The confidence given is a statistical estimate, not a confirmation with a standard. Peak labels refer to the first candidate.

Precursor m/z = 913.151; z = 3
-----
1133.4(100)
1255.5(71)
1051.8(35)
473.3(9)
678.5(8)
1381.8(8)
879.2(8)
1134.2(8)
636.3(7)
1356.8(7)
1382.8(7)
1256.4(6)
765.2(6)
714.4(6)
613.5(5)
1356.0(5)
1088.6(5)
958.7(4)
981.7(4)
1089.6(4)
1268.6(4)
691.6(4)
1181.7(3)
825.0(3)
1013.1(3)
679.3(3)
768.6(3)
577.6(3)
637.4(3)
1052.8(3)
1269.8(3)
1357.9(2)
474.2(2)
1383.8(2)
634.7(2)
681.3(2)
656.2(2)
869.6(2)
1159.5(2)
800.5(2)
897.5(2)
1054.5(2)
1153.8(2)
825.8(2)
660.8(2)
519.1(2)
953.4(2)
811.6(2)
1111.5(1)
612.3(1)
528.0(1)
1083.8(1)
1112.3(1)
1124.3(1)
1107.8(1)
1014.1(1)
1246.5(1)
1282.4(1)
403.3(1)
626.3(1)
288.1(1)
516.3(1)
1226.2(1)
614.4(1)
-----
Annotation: 1356.8 y12; 678.5 y12^2; 613.5 b4; 1381.8 b11; 691.6 b11^2; 768.6 b13^2; 825.0 b14^2; 614.4 b4 isotope; 1357.9 y12 isotope; 1382.8 b11 isotope
Match: [TMT6plex]-GVNLPNTEVDLPGLSEQ[Deamidated]DLLDLR (confidence 0.35)
Observed mass: 2736.431 Da

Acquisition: Species sampled: Rattus norvegicus. Recorded for this sample: strain: Han Wistar (RjHan:WI); time: 12 weeks on diet; diet: CDAA and CSAA animals mixed in one TMT plex. For digestion, trypsin was used. Run on Orbitrap Fusion Lumos, fragmented with CID. Fragment m/z values are accurate only to about 0.5.